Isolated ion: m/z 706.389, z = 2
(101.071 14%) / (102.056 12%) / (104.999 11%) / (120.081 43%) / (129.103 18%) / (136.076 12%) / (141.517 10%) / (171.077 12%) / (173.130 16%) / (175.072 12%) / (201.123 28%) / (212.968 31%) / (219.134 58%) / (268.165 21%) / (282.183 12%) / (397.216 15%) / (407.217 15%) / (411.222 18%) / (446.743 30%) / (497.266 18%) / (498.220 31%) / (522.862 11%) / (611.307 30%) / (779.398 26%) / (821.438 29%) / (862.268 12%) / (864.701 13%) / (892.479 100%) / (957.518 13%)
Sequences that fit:
* IPADVDPLAITSSL (near certain)
Modified residues: none | Molecular formula: C63H106N14O22 | Calculated monoisotopic mass: 1410.7606 Da | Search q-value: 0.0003 | Source protein: Alpha-crystallin B chain (CRYAB, P02510) | Taxon: Bos taurus
What each peak is: 175.07 [internal SS], 201.12 [y2-H2O+], 219.13 [y2+], 282.18 [b3+], 397.22 [b4+], 407.22 [y4+], 498.22 [internal PADVD], 611.31 [b6+], 821.44 [b8+], 892.48 [b9+]

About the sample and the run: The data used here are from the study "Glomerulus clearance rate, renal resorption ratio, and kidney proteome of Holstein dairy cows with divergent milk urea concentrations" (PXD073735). Species of origin: Bos taurus. Sample details: strain: German Holstein; material: kidney cortex and medulla; medium: total mixed ration, 15% crude protein. Proteolysis was carried out with trypsin. MS/MS acquired on Q Exactive HF.